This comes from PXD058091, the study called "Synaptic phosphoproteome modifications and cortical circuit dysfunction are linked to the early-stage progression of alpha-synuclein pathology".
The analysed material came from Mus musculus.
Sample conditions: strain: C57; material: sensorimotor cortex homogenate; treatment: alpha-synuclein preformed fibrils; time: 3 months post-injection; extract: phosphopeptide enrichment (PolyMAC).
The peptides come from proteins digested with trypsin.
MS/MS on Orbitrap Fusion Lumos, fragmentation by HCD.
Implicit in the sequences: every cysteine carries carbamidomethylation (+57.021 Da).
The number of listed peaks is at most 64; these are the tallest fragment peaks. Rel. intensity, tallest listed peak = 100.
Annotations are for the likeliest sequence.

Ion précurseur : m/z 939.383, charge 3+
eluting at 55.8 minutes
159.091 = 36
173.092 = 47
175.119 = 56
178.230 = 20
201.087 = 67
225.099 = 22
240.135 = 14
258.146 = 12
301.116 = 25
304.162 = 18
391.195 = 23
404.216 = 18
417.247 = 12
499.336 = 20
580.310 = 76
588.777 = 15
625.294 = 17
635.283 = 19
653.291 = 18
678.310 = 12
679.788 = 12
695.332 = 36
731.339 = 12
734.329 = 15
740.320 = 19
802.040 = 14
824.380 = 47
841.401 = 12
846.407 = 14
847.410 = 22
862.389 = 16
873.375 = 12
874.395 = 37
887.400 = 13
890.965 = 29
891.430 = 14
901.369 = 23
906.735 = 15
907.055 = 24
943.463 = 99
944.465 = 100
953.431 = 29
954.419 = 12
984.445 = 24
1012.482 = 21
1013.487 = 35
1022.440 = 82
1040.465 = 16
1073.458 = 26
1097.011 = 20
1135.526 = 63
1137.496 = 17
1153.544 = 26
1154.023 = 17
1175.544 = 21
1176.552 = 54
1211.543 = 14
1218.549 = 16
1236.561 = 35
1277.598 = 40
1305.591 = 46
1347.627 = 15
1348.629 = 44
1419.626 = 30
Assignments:
  1022.440 y8-H3PO4
  580.310 y4
  201.087 b2
  1135.526 y9-H3PO4
  175.119 y1
  173.092 a2
  824.380 y6
  695.332 y5
  1236.561 y10-H3PO4
  953.431 y7
  1073.458 b10
  635.283 b6-H2O
  740.320 b7
  653.291 b6
  304.162 y2
  625.294 a6
  906.735 prec-H3PO4^3+
  887.400 b8
  678.310 y5-NH3
  417.247 y3
Candidate: AEIDSHSFGEKNS[+79.9663]TLS[+79.9663]EEDYIER (0.55); alternatively AEIDSHSFGEKNS[+79.9663]T[+79.9663]LSEEDYIER (0.25); alternatively AEIDSHSFGEKNST[+79.9663]LS[+79.9663]EEDYIER (0.15)
The doubt is over which residue is modified.
Protein match: BCL2/adenovirus E1B 19 kDa protein-interacting protein 3 (Bnip3, O55003)
Protein positions: 73-95
Organism: Mus musculus